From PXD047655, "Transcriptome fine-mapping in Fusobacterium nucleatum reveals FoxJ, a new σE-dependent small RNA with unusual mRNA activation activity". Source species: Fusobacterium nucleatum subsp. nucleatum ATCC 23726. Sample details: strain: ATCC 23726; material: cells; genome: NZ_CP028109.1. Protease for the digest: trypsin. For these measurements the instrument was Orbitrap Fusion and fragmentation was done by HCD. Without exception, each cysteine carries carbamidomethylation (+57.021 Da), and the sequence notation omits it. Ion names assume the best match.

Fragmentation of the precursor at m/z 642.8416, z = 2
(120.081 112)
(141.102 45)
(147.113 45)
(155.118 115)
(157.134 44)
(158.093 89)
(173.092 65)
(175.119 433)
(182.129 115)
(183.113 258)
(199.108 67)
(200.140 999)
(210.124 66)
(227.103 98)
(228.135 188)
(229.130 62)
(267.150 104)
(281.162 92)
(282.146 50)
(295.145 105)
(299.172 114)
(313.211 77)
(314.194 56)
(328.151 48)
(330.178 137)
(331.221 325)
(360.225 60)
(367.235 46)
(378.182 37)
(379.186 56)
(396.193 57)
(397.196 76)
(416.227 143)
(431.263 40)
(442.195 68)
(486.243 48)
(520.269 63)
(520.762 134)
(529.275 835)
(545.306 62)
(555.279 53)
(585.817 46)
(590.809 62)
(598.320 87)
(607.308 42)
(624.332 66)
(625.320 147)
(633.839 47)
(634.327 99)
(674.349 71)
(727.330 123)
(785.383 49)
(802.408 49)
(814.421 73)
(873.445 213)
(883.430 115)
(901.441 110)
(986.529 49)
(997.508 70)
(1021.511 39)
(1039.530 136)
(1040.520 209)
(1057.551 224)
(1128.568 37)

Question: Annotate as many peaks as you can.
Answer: y1-NH3 (158.093), y1 (175.119), internal PE-CO (199.108), a2 (200.140), b2-H2O (210.124), internal PE (227.103), b2 (228.135), y2-H2O (313.211), y2-NH3 (314.194), internal PET (328.151), y2 (331.221), y7(2+) (416.227), internal PETN (442.195), y4-NH3 (486.243), y9-H2O(2+) (520.269), y9-NH3(2+) (520.762), y9(2+) (529.275), b5 (555.279), y10(2+) (585.817), p-H2O(2+) (633.839), p-NH3(2+) (634.327), y7-NH3 (814.421), y9-H2O (1039.530), y9-NH3 (1040.520), y9 (1057.551)

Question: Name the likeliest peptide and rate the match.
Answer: NIPETNIGDRR [fairly high, 90%]

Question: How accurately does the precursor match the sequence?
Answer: The expected m/z is 642.8364, making the error +8.1 ppm.

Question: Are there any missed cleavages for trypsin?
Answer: The chain stayed uncut after R10, which makes 1.